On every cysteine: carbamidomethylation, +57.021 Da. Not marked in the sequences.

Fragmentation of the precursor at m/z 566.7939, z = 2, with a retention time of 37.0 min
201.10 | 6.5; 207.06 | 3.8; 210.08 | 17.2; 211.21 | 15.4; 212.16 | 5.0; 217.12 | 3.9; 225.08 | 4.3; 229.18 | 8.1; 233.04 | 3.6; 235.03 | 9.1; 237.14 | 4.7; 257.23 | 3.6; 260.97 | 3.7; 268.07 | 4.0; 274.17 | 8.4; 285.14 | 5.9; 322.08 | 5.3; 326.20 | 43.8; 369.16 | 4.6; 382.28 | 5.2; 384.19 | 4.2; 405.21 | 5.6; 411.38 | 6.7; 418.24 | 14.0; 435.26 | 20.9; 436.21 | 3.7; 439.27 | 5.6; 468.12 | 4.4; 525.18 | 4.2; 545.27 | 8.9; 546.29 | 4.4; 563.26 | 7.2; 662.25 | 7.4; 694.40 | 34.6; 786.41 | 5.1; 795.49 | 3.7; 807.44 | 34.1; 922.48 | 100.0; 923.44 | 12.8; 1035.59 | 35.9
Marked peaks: 435.26 [y3]; 563.26 [y4]; 694.40 [y5]; 807.44 [y6]; 922.48 [y7]; 1035.59 [y8]; 211.21 [b2]; 326.20 [b3]; 439.27 [b4]; 795.49 [b7]; 418.24 [y3-NH3]; 545.27 [y4-H2O]; 411.38 [a4]; 436.21 [y3 13C]; 923.44 [y7 13C]
Likeliest peptide: PLDLMQPYR (near certain, 99%)
PTMs: none | Bonds covered: 7 of 8 | Residues whose order the peaks leave open: Y8-R9

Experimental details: Protease for the digest: trypsin. The peptide ions were fragmented by HCD. MS2 resolution: low (0.5 m/z tolerance).